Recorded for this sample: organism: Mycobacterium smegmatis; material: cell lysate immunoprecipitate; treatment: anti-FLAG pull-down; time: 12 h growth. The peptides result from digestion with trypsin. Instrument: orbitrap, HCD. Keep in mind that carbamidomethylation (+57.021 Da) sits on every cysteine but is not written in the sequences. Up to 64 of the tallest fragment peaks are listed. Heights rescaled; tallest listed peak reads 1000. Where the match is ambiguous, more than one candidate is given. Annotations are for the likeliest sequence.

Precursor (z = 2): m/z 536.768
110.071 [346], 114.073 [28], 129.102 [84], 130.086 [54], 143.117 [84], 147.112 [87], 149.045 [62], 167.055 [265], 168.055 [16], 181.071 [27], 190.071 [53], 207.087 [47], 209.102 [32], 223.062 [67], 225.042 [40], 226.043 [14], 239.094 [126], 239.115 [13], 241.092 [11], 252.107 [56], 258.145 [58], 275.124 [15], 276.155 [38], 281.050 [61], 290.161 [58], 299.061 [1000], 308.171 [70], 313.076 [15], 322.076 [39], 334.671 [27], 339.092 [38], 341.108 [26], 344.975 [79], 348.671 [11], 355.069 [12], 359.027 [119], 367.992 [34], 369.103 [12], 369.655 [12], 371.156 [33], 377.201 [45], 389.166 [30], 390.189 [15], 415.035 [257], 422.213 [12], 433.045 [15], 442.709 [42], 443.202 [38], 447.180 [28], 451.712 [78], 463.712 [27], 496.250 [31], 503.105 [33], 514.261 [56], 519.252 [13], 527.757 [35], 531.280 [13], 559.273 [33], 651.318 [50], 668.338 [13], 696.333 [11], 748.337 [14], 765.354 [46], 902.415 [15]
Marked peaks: immonium H at 110.071; y1-H2O at 129.102; y1-NH3 at 130.086; a2 at 143.117; y1 at 147.112; y2-H2O at 258.145; y2 at 276.155; b3-H2O at 290.161; b3 at 308.171; b6++ at 348.671; y3 at 377.201; HNH internal at 389.166; b7-H2O++ at 390.189; b4 at 422.213; y7-H2O++ at 442.709; y7-NH3++ at 443.202; y7++ at 451.712; b8++ at 463.712; y4-H2O at 496.250; y4 at 514.261; parent-H2O++ at 527.757; a5 at 531.280; b5 at 559.273; y5 at 651.318; a6 at 668.338; b6 at 696.333; y6-NH3 at 748.337; y6 at 765.354; y7 at 902.415
Proposed sequence: GLHNHHTEK
Confidence in the match: confident
Modified residues: none; Theoretical neutral mass: 1071.5210 Da; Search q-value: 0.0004; Peptide ends: one end was not made by the enzyme